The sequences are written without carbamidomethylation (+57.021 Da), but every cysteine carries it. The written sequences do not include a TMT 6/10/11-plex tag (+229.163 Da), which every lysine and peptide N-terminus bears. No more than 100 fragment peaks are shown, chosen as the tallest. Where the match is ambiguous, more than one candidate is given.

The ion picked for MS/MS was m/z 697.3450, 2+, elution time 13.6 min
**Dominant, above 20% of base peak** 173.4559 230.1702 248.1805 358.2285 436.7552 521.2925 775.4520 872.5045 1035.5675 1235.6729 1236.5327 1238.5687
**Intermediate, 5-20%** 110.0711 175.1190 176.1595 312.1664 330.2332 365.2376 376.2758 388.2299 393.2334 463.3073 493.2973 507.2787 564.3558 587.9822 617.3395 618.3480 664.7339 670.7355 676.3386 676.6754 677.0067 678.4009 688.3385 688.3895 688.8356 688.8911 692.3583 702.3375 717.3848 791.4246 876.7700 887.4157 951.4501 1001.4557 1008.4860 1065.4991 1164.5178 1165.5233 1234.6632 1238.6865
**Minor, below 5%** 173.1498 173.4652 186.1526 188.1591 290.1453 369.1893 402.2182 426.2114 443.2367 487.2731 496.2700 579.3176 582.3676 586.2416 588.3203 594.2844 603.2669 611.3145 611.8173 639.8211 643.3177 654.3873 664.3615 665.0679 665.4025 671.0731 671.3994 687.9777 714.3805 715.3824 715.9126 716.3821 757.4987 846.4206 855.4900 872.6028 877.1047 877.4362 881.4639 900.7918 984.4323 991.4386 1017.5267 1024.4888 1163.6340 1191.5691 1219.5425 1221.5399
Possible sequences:
  YNGQVCGGPGR - 0.99
Mods: only the fixed ones; Precursor mass error: -1.2 ppm; Bond coverage: 8 of 10; Protein match: Integrin beta-2 (ITGB2, P05107); Residues: 544-554; Measured neutral mass: 1392.675 Da; Order taken from the database: G3-Q4, P9-G10
Peaks accounted for:
175.1190	y1
230.1702	whole tag
312.1664	y3-NH3
365.2376	a1
369.1893	y4-NH3
393.2334	b1
426.2114	y5-NH3
443.2367	y5
507.2787	b2
586.2416	y6-NH3
603.2669	y6
664.3615	a4
688.3385	prec-H2O^2
688.8356	prec-NH3^2
692.3583	b4
702.3375	y7
791.4246	b5
887.4157	y9
951.4501	b6
984.4323	y10-NH3
1001.4557	y10
1008.4860	b7
1065.4991	b8
Probable co-eluting peptide: QYPPNTSK, 2+, precursor 696.90. Ions: y1 376.2758, y2 463.3073, b2 521.2925, y3 564.3558, b3 618.3480, y4 678.4009, y5 775.4520, y6 872.5045, b7 1017.5267, y7 1035.5675

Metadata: The sample derives from Homo sapiens. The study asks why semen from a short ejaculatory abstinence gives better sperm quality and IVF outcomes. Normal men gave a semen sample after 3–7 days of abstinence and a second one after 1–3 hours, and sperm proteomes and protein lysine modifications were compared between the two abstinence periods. Recorded for this sample: material: sperm from semen; clinical group: normal. Peptides were generated by digestion with trypsin. The instrument was Orbitrap Fusion, and the fragmentation method was HCD.